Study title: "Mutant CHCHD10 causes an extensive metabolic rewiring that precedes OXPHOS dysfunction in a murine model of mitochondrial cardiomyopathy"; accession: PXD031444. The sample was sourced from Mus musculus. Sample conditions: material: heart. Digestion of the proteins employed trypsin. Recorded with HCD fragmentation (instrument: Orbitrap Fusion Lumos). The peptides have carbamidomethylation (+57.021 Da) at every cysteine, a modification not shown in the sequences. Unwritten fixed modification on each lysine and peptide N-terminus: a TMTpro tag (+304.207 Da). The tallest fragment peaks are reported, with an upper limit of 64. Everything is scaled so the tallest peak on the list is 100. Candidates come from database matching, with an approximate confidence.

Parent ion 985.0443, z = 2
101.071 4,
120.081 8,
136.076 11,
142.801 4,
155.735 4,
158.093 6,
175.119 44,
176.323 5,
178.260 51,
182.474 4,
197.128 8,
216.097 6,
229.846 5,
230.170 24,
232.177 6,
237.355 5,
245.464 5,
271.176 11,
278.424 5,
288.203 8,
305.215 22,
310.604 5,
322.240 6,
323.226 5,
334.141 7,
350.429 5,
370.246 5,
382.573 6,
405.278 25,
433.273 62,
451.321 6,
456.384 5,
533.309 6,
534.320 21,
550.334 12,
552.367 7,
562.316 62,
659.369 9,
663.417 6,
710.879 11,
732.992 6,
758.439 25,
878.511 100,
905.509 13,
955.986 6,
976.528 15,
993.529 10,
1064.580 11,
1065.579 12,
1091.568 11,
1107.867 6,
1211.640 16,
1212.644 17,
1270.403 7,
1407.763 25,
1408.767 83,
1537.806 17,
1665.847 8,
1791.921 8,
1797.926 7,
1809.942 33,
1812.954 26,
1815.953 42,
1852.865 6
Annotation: 175.119 y1 +R; 288.203 y2 +L; 550.334 y4 +YV; 663.417 y5 +L; 878.511 y7 +TN; 993.529 y8 +D; 1064.580 y9 +A; 1211.640 y10 +F; 1407.763 y12 +PV; 433.273 b1 +Q; 562.316 b2 +E; 659.369 b3 +P; 758.439 b4 +V; 905.509 b5 +F; 1091.568 b7 +AD; 158.093 y1-NH3; 271.176 y2-NH3; 370.246 y3-NH3; 533.309 y4-NH3; 405.278 a1; 534.320 a2; 197.128 PV internal; 216.097 TN internal; 334.141 FAD internal; 101.071 immonium Q; 120.081 immonium F; 136.076 immonium Y; 305.215 cleaved tag; 1065.579 y9 iso1; 1212.644 y10 iso1
Proposed peptide: QEPVFADTNLYVLR, probability 0.99
Modifications: only the fixed ones
From protein: Histone-lysine N-methyltransferase Smyd1 (Smyd1, P97443)
Protein positions: 339-352
Neutral mass: 1968.074 Da
Order not fixed by the main ion series: T8-N9, Y11-V12